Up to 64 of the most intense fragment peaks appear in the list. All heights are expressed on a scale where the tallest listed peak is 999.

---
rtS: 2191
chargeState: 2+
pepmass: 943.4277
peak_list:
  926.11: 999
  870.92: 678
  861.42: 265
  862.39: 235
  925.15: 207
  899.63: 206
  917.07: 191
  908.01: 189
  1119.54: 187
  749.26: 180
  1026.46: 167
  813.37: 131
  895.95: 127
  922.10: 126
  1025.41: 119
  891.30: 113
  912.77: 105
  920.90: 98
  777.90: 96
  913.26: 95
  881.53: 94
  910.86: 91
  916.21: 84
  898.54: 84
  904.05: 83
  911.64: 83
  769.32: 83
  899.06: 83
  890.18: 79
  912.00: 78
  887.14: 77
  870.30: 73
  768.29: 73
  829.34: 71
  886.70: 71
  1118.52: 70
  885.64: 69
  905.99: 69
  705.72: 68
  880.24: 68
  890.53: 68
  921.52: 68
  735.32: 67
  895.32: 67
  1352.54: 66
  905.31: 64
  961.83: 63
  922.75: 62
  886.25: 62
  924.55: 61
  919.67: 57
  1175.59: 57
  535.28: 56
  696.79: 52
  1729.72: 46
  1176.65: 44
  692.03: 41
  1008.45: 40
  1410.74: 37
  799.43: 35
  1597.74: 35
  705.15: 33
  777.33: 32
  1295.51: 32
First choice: (+304.21)-TEGPGDGAEGPHSGADGA
How sure: 90%
Modifications: a TMTpro tag on the N-terminus | Elemental formula: C70[13C]7H117N21[15N]2O32 | Monoisotopic mass: 1884.8411 Da | Error: -0.1 ppm | Explained intensity: 11% | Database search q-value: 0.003 | Protein's organism: Streptomyces formicae | Measured neutral mass: 1884.841 Da
What each peak is:
535.28  b2
768.29  y9
861.42  b6
890.53  a7
899.06  b17^2+
1025.41  y12
1118.52  b9
1175.59  b10
1176.65  b10 iso1

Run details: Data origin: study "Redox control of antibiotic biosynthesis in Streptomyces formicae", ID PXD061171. Taxonomy: Streptomyces formicae. The protein sample was treated with trypsin for digestion. Fragmentation: CID; instrument: Orbitrap Eclipse. Low-resolution MS/MS; allow 0.5 m/z on fragment masses.